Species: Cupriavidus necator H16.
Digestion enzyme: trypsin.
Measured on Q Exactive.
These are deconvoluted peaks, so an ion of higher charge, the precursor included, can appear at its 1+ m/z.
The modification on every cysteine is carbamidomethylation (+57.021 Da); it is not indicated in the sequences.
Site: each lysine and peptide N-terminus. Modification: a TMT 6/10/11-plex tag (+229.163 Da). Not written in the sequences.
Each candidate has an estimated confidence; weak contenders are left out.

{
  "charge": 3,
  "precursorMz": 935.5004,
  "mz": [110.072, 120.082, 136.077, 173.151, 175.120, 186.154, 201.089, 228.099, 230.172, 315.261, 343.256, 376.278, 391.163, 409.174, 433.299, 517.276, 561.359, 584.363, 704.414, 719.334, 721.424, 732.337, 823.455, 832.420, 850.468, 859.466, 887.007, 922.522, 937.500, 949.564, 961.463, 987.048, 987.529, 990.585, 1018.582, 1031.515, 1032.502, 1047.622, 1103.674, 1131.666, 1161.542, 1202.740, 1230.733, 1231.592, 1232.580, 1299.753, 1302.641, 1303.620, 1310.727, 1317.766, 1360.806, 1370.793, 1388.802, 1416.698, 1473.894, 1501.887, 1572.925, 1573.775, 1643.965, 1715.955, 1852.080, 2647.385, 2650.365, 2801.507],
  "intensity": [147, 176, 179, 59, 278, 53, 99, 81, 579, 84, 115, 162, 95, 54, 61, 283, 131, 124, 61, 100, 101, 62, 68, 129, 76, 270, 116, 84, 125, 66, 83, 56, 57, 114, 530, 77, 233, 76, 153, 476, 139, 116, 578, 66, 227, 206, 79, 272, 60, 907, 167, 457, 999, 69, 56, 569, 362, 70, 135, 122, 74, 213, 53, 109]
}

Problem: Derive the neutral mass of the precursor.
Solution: A neutral mass of 2803.479 Da follows from (m/z − 1.00728) × 3.

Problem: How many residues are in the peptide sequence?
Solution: Its length is 23 residues.

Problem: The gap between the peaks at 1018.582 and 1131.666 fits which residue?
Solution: Between the peaks lies a gap of 113.084, matching leucine or isoleucine (L/I), for which the residue mass is 113.084.

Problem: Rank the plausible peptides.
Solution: {"MNKGELVSAIAAEAELSN[Deamidated]AAAER": "98%"}

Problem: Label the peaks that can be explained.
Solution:
- 175.120: y1
- 201.089: internal AE
- 230.172: cleaved tag
- 517.276: y5
- 719.334: y7
- 832.420: y8
- 887.007: b13++
- 922.522: b14++
- 961.463: y9
- 987.048: b15++
- 990.585: a5
- 1018.582: b5
- 1032.502: y10
- 1103.674: a6
- 1131.666: b6
- 1161.542: y11
- 1202.740: a7
- 1230.733: b7
- 1232.580: y12
- 1299.753: b8-H2O
- 1303.620: y13
- 1317.766: b8
- 1360.806: a9
- 1370.793: b9-H2O
- 1388.802: b9
- 1416.698: y14
- 1473.894: a10
- 1501.887: b10
- 1572.925: b11
- 1643.965: b12

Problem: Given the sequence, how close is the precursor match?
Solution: That is an error of +0.1 ppm, since the calculated m/z is 935.5003.

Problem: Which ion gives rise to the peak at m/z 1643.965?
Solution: It is b12 at m/z 1643.965: the first 12 residues (MNKGELVSAIAA), charge 1+.

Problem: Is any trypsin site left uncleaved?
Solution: 1 in total, after K3.

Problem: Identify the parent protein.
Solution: DNA-binding protein HU family (hupB3, Q0K1U9), residues 1 to 23.